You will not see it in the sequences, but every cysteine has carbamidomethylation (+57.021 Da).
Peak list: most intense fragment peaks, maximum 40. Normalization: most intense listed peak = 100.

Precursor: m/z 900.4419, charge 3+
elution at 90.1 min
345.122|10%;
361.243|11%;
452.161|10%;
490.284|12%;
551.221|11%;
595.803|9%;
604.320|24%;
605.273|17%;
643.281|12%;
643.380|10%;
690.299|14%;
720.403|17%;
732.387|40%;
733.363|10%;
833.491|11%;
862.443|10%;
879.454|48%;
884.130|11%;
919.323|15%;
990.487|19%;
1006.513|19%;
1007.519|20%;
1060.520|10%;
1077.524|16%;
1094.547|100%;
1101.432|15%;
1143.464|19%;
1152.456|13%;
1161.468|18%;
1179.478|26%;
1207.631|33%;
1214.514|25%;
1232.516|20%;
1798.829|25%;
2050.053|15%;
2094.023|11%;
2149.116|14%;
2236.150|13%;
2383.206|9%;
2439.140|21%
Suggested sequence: FLPSCPDCTTISIISQFQNETIK
ID confidence: almost certain, 99%
Modified residues: only the fixed ones; Explained intensity: 56%; Bonds covered: 11 of 22; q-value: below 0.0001; Precursor neutral mass: 2698.304 Da; Residues the ladder does not order: F1-L2, P3-C5, P6-T10, I11-I13, T21-K23
Ions assigned: 1094.547 = y9, 879.454 = y7, 732.387 = y6, 1207.631 = y10, 1179.478 = b10, 604.320 = y5, 2439.140 = y21, 1007.519 = y8, 990.487 = y8-NH3, 1161.468 = b10-H2O, 605.273 = b5, 1077.524 = y9-NH3, 490.284 = y4, 361.243 = y3, 345.122 = PSC internal, 595.803 = y10-NH3^2

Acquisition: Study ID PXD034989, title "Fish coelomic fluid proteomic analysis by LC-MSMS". Proteins were proteolysed with trypsin. Instrument | timsTOF Pro.